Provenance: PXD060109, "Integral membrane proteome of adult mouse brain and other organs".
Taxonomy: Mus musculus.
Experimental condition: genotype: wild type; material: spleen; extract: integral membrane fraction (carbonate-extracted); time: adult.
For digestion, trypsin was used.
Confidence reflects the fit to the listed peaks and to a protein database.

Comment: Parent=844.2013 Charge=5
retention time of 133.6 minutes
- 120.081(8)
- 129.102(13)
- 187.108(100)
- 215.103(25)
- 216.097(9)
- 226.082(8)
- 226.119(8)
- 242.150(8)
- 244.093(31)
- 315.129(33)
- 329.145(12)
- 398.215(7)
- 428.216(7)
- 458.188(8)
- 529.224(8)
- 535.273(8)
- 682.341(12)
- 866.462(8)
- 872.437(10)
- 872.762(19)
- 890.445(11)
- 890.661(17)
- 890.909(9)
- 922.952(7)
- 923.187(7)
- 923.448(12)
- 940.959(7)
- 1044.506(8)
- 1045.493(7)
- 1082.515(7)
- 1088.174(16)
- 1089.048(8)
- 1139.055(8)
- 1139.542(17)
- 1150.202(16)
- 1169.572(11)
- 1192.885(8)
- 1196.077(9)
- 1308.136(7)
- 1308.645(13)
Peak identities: a(2) = 187.108 | internal NEA = 315.129 | internal NE = 244.093 | b(2) = 215.103 | y(23)^2 M+1 = 1308.645 | y(1)-18 = 129.102 | y(5) = 682.341 | b(3) = 329.145 | y(10) = 1169.572 | y(23)^3 = 872.437 | internal NE-28 = 216.097 | y(4) = 535.273 | b(5) = 529.224 | b(4) = 458.188 | internal PQ = 226.119 | y(20)^2 = 1139.055 | internal IQ = 242.150 | imm F = 120.081 | y(7) = 866.462 | internal NE-18 = 226.082 | y(3) = 398.215 | internal NEAI = 428.216 | y(23)^2 = 1308.136
Matches:
1. DVNEAIQWMEEKEPQLTSEDYGKDLVSSEALFHNHK (0.90)
Modifications: none
Chemical formula: C184H278N48O64S
Theoretical neutral mass: 4215.9695 Da
From protein: Spectrin alpha chain, erythrocytic 1 (Spta1, P08032)
Location: 270-305